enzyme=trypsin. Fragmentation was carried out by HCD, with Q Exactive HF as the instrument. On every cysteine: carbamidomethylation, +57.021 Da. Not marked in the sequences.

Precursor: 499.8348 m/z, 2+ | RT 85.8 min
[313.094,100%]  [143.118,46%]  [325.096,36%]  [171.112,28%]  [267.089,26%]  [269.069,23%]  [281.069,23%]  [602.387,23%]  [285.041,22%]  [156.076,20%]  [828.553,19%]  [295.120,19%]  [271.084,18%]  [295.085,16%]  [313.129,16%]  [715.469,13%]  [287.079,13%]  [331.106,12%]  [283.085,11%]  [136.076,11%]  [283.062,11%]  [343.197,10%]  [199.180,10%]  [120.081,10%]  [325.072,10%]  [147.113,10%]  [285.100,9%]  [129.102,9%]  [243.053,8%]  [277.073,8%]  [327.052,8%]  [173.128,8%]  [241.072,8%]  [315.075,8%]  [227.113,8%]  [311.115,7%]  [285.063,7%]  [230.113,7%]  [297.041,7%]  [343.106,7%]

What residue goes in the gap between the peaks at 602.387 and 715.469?
It works out to 113.082, which fits leucine or isoleucine (L/I) (residue mass 113.084).

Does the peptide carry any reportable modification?
No, nothing to report.

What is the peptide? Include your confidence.
AVLLTQLIK (prob. 0.99)

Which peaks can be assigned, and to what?
m/z 143.118: a2
m/z 171.112: b2
m/z 602.387: y5
m/z 828.553: y7
m/z 715.469: y6
m/z 343.197: int. LTQ
m/z 147.113: y1
m/z 129.102: y1-H2O

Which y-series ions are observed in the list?
y1, y5, y6 and y7.

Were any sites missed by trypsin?
No.

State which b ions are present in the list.
b2.

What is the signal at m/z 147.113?
The peak at m/z 147.113 is y1: the last residue (K), charge 1+.